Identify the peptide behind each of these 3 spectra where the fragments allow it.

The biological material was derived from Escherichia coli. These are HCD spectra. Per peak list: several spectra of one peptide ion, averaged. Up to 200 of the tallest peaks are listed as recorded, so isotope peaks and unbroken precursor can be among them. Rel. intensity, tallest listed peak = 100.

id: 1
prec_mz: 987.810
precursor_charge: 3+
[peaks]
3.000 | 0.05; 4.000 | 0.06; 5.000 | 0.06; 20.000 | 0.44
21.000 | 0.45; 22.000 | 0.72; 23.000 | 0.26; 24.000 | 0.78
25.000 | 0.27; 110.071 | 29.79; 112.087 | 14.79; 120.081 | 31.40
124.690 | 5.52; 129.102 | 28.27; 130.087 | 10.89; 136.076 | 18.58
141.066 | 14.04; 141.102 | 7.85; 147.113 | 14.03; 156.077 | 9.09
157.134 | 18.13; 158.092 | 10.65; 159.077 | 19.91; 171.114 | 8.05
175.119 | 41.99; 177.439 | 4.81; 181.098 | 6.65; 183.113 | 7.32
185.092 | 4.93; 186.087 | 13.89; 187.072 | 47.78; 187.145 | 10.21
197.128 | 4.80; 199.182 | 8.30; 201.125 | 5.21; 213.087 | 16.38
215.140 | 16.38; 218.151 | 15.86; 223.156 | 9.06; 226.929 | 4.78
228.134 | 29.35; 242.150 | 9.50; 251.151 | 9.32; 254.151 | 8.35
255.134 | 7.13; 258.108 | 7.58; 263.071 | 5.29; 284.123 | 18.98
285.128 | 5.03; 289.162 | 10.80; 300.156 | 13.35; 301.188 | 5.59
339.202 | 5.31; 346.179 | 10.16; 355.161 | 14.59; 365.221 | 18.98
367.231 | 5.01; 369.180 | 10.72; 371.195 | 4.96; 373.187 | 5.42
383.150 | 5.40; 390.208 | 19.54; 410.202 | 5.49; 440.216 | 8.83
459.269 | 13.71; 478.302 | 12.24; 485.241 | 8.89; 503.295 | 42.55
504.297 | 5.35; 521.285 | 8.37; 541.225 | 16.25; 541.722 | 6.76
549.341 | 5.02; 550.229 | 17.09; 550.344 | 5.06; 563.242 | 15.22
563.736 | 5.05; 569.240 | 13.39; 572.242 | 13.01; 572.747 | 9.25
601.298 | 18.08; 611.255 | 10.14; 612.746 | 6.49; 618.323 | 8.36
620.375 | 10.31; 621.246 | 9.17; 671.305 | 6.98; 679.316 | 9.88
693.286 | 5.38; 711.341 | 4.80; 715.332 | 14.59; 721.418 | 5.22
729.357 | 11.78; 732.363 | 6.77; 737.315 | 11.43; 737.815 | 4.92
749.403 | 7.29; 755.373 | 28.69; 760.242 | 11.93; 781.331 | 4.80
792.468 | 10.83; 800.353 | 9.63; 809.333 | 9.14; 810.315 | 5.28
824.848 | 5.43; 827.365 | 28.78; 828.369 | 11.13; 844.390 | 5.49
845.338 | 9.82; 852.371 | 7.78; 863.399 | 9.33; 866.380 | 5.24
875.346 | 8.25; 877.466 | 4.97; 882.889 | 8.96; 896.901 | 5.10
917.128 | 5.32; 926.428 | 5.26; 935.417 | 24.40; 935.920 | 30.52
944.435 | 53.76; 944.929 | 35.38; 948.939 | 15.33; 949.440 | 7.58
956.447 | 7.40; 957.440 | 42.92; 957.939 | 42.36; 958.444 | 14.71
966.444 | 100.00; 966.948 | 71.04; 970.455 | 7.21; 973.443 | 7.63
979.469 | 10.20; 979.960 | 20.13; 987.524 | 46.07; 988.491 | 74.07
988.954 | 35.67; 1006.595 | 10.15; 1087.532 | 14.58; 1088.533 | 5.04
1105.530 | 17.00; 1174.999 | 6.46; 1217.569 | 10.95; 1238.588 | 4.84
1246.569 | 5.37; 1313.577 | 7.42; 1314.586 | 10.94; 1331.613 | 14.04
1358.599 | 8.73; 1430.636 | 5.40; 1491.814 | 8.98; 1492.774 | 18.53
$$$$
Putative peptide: GELNAIDMDMNHIPDAAM[Oxidation]TIATAALFAK
Certainty: weak, 50%
Also possible: GELNAIDMDM[Oxidation]NHIPDAAMTIATAALFAK (very weak, 30%); GELNAIDM[Oxidation]DMNHIPDAAMTIATAALFAK (very weak, 10%)
Protein: 3-phosphoshikimate 1-carboxyvinyltransferase (aroA, P0A6D3)
Peak assignments, taking the likeliest candidate: H immonium = 110.071, F immonium = 120.081, y1-H2O = 129.102, y1-NH3 = 130.087, y1 = 147.113, a2 = 159.077, y3(2+) = 183.113, b2 = 187.072, y2-NH3 = 201.125, y2 = 218.151, internal-DAA = 258.108, internal-PDA = 284.123, internal-PDA 13C = 285.128, b3 = 300.156, internal-PDAA = 355.161, y3 = 365.221, internal-MNH = 383.150, y4 = 478.302, b5 = 485.241, y5 = 549.341, y6 = 620.375, y7 = 721.418, y8 = 792.468, b15-H2O(2+) = 824.848, b8-NH3 = 827.365, b8-NH3 13C = 828.369, b8 = 844.390, y10 = 1006.595

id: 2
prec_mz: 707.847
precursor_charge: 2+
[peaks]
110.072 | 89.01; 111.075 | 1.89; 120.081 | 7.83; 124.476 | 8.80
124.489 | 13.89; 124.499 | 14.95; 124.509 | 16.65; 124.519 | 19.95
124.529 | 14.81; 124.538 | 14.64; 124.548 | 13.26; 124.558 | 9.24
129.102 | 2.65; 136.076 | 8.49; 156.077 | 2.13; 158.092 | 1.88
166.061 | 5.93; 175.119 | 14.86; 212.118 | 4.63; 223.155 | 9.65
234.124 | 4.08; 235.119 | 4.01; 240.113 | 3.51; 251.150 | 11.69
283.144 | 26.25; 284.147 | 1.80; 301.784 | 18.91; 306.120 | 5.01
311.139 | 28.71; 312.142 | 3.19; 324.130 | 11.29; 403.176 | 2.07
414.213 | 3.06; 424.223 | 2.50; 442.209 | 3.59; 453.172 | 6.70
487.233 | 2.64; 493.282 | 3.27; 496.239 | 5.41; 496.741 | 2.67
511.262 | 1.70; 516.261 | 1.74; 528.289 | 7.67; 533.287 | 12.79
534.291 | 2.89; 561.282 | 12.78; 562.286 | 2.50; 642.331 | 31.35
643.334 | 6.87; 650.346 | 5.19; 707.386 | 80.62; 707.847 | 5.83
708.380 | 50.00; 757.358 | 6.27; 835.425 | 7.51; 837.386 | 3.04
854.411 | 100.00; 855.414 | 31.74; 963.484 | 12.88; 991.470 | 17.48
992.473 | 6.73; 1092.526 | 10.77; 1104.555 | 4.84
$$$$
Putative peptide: FYIHPDNPQQR
Certainty: very strong, 99%
Modified residues: none
Calculated mass: 1413.6789 Da
Intensity explained: 57%
Backbone bonds with an ion: 7 of 10
Protein: Uncharacterized protein YciO (yciO, P0AFR4)
Peak assignments: H immonium = 110.072, H immonium 13C = 111.075, F immonium = 120.081, Y immonium = 136.076, y1-NH3 = 158.092, y1 = 175.119, internal-IH-CO = 223.155, internal-HP = 235.119, internal-IH = 251.150, a2 = 283.144, a2 13C = 284.147, b2 = 311.139, b2 13C = 312.142, y3-NH3 = 414.213, b3 = 424.223, y8-H2O(2+) = 487.233, y8(2+) = 496.239, y8(2+) 13C = 496.741, y4-NH3 = 511.262, y4 = 528.289, a4 = 533.287, a4 13C = 534.291, b4 = 561.282, b4 13C = 562.286, y5 = 642.331, y5 13C = 643.334, p(2+) = 707.847, y6 = 757.358, y7-NH3 = 837.386, y7 = 854.411, y7 13C = 855.414, y8 = 991.470, y8 13C = 992.473, y9 = 1104.555

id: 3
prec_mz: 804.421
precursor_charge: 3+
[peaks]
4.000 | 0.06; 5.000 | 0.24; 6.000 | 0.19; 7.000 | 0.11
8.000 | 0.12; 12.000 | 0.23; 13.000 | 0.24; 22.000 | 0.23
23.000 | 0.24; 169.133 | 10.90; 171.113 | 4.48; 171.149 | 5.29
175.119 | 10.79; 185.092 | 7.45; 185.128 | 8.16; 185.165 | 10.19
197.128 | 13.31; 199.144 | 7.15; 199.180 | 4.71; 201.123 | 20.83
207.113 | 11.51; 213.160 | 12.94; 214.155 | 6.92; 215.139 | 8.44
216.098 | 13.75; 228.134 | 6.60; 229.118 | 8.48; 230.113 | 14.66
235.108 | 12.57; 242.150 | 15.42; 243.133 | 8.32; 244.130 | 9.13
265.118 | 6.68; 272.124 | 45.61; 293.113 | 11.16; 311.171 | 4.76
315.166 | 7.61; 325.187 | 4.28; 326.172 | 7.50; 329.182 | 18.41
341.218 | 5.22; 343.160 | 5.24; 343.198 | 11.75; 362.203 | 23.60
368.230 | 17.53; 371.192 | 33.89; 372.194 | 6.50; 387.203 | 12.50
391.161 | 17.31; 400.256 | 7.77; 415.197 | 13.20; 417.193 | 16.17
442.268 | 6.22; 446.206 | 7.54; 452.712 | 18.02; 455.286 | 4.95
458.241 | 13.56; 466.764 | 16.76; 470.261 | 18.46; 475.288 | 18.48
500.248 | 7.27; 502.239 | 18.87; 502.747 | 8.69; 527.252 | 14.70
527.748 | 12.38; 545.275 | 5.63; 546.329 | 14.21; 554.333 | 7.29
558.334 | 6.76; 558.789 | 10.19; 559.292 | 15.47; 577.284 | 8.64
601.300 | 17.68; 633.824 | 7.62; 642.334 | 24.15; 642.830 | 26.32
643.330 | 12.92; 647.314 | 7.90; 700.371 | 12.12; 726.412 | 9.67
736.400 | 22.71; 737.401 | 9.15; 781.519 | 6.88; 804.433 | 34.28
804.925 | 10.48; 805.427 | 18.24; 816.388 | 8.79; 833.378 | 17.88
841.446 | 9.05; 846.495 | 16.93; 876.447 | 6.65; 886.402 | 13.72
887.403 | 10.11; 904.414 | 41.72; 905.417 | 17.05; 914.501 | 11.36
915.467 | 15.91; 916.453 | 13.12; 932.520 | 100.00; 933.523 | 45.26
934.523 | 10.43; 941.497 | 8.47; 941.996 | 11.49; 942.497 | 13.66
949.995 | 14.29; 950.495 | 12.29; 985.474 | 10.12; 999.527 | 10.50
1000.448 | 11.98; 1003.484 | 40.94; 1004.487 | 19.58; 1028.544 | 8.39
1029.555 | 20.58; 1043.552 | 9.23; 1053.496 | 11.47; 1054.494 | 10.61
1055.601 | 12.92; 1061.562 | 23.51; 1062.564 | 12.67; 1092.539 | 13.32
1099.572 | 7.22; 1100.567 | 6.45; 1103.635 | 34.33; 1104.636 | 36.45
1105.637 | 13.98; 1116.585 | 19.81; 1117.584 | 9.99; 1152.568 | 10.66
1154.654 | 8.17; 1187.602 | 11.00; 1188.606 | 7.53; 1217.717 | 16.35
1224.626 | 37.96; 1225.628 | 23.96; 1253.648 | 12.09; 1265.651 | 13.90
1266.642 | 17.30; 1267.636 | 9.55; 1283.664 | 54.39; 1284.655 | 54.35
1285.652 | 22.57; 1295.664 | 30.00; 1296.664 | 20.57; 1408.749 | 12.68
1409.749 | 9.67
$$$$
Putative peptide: GDVVVMVSGALVPSGTTN[Deamidated]TASVHVL
Certainty: very strong, 99%
Modified residues: deamidation on N18
Calculated mass: 2410.2414 Da
Intensity explained: 22%
Backbone bonds with an ion: 14 of 24
Protein: Pyruvate kinase I (pykF, P0AD61)
Peak assignments: y2-H2O = 213.160, internal-SGA = 216.098, internal-GAL = 242.150, a3 = 244.130, b3 = 272.124, internal-VSGA = 315.166, internal-SGAL = 329.182, internal-GALV = 341.218, internal-PSGT = 343.160, a4 = 343.198, y3 = 368.230, b4 = 371.192, b4 13C = 372.194, a5 = 442.268, b5 = 470.261, y5 = 554.333, b6 = 601.300, y13-H2O(2+) = 633.824, y13(2+) = 642.830, y13(2+) 13C = 643.330, b7 = 700.371, y7 = 726.412, p(3+) = 804.433, y8 = 841.446, b10 = 915.467, b11 = 1028.544, y10 = 1043.552, y22-H2O(2+) = 1061.562, y12 = 1187.602, y12 13C = 1188.606, y13-H2O = 1266.642, y13-H2O 13C = 1267.636